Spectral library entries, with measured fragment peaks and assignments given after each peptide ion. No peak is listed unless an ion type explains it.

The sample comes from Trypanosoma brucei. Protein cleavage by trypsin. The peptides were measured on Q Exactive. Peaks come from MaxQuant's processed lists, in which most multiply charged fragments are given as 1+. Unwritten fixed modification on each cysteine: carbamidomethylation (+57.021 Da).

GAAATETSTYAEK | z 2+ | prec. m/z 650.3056
BEGIN PEAKS
101.072[46] (a2)
102.056[31] (Imm-E)
129.066[54] (b2)
129.103[100] (y1-H2O)
130.086[37] (y1-NH3)
136.076[19] (Imm-Y)
147.113[52] (y1)
200.103[97] (b3)
258.145[22] (y2-H2O)
799.387[90] (y7)
928.422[42] (y8)
1029.468[97] (y9)
END PEAKS
Confidence in the match: firm

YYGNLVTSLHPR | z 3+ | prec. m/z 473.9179
BEGIN PEAKS
110.072[9] (Imm-H)
136.076[100] (Imm-Y)
172.072[15] (internal GN)
173.129[4] (internal VT-CO)
175.119[14] (y1)
183.113[3] (internal VT-H2O)
185.165[14] (internal LV-CO)
200.140[5] (internal NL-CO)
201.124[3] (internal VT)
213.160[8] (internal LV)
228.135[5] (internal NL)
272.172[17] (y2)
285.156[15] (internal GNL)
299.140[31] (a2)
327.134[3] (b2)
335.135[7] (internal YGN)
409.231[11] (y3)
522.317[5] (y4)
609.348[15] (y5)
693.375[2] (y6-NH3)
710.395[61] (y6)
809.465[26] (y7)
922.549[3] (y8)
END PEAKS
Confidence in the match: firm